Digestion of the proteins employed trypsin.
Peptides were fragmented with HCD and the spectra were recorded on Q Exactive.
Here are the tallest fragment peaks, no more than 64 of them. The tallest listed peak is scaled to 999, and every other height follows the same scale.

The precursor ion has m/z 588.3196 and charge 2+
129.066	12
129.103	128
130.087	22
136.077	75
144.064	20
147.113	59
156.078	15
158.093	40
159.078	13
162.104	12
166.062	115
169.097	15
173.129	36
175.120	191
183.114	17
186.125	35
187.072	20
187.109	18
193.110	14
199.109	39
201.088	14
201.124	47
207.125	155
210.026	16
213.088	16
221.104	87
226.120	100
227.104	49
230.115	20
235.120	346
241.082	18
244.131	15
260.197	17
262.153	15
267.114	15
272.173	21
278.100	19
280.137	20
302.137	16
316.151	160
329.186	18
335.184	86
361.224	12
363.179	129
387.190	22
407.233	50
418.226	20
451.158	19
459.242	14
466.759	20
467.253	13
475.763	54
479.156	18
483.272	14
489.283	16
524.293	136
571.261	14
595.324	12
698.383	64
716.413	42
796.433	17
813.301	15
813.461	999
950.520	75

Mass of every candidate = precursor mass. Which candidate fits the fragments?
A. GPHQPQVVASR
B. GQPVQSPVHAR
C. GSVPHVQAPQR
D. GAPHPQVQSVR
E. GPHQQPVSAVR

D, namely GAPHPQVQSVR.

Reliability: 99%
Labelled peaks: 129.066 (b2), 158.093 (y1-NH3), 169.097 (int AP), 175.120 (y1), 187.109 (int SV), 207.125 (int PH-CO), 226.120 (b3), 235.120 (int PH), 335.184 (b7-H2O^2), 361.224 (y3), 363.179 (b4), 407.233 (y7^2), 466.759 (y8-H2O^2), 467.253 (y8-NH3^2), 475.763 (y8^2), 489.283 (y4), 524.293 (y9^2), 571.261 (b6-NH3), 716.413 (y6), 796.433 (y7-NH3), 813.461 (y7), 950.520 (y8)